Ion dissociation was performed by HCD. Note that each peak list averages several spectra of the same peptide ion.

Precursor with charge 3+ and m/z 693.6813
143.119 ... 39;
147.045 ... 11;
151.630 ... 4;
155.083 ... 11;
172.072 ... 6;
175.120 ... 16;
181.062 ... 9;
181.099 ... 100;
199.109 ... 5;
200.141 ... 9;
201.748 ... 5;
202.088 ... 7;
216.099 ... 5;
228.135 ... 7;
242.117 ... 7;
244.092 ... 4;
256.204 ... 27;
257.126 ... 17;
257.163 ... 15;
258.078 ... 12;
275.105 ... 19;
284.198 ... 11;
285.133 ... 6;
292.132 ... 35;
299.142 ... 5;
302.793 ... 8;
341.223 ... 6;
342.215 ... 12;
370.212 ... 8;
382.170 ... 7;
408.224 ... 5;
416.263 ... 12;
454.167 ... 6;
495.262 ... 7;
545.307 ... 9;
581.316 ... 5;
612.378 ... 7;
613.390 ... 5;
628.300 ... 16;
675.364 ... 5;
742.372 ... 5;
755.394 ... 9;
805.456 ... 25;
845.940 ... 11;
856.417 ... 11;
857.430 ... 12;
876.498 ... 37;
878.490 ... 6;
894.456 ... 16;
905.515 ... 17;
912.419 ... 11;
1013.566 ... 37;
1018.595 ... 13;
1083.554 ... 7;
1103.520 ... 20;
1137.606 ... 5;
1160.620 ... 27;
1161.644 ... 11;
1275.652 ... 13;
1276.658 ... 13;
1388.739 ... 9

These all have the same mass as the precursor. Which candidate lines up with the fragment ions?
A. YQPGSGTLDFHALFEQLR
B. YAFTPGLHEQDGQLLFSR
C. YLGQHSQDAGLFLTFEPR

Answer A: YQPGSGTLDFHALFEQLR.

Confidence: 0.99
Matched peaks: 175.120 -> y1, 416.263 -> y3, 545.307 -> y4, 805.456 -> y6, 876.498 -> y7, 1013.566 -> y8, 1160.620 -> y9, 1275.652 -> y10, 1388.739 -> y11, 845.940 -> y15²⁺, 894.456 -> y16²⁺, 292.132 -> b2, 675.364 -> y5-NH3, 275.105 -> b2-NH3, 242.117 -> PGS internal, 299.142 -> PGSG internal, 1276.658 -> y10 iso1